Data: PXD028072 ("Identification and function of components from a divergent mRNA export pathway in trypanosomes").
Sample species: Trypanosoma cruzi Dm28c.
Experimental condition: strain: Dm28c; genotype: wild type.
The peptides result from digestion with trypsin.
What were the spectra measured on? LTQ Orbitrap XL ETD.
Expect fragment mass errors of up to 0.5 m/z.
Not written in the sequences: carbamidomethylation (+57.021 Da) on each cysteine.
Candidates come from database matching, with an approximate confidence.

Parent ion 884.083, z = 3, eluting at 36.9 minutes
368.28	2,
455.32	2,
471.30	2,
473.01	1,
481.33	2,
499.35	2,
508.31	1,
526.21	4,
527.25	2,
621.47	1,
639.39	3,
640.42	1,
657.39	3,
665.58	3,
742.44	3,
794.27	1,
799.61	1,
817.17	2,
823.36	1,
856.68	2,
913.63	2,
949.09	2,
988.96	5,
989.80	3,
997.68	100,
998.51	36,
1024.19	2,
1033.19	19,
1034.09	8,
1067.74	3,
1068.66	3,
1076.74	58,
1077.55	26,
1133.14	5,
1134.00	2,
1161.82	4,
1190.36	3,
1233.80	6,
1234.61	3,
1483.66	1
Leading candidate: ALSGGISAPANNNPDQAAEHETEAASK
Estimated probability: 0.99
Monoisotopic mass: 2649.2267 Da | Matched intensity: 64% | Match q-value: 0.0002 | Observed mass: 2649.227 Da | Order not shown by the fragments: A1-L2, P9-A10, P14-K27
Marked peaks:
997.68: y19(2+)
1076.74: y21(2+)
1033.19: y20(2+)
1233.80: y25(2+)
1133.14: y22(2+)
1161.82: y23(2+)
1190.36: y24(2+)
665.58: y19(3+)
639.39: b8-H2O
742.44: y14(2+)
657.39: b8
913.63: y17(2+)
481.33: b6-H2O
640.42: b8-H2O+i
1483.66: y14